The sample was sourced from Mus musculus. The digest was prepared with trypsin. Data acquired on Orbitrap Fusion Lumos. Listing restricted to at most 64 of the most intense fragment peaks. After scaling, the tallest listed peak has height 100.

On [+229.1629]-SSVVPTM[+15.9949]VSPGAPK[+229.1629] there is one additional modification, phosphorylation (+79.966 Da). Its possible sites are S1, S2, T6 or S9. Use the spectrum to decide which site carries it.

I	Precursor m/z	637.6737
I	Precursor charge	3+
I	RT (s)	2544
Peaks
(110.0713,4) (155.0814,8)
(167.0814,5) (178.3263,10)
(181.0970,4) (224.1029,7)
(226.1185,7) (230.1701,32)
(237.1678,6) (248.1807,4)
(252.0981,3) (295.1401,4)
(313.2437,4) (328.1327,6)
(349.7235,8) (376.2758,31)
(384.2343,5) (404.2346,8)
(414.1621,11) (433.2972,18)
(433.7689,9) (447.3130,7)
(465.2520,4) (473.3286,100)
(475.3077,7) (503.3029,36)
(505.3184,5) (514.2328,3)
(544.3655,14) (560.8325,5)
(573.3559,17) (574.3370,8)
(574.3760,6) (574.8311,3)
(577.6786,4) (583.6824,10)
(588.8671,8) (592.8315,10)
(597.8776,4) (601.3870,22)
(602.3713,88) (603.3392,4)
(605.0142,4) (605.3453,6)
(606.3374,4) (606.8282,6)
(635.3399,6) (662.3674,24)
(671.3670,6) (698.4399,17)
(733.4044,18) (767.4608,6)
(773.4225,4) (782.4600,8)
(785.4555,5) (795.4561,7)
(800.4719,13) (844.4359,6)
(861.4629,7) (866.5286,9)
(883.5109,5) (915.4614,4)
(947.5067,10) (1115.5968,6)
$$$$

With the modification on S9 there is a fit to b6 at 800.4719 and b7 at 947.5067; with it on T6 there is not. Placement on S9 fits b3 at 503.3029, b4 at 602.3713 and b6 at 800.4719; placement on S2 does not. Modification at S9 explains b3 at 503.3029, b4 at 602.3713 and b6 at 800.4719; modification at S1 does not. [+229.1629]-SSVVPTM[+15.9949]VS[+79.9663]PGAPK[+229.1629], modified at S9.

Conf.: near certain, 99%
Fragment annotation:
155.0814 PG internal
226.1185 PGA internal
230.1701 cleaved tag
237.1678 y2++
349.7235 y5++
376.2758 y1
384.2343 y6-H3PO4++
404.2346 b2
433.7689 y7-H3PO4++
473.3286 y2
475.3077 a3
503.3029 b3
544.3655 y3
574.3760 a4
601.3870 y4
602.3713 b4
605.0142 parent-H3PO4+++
605.3453 parent-H3PO4+++ M+1
606.3374 y10-H3PO4++
698.4399 y5
767.4608 y6-H3PO4
782.4600 b6-H2O
800.4719 b6
866.5286 y7-H3PO4
883.5109 b7-CH4SO
947.5067 b7
1115.5968 b9-H3PO4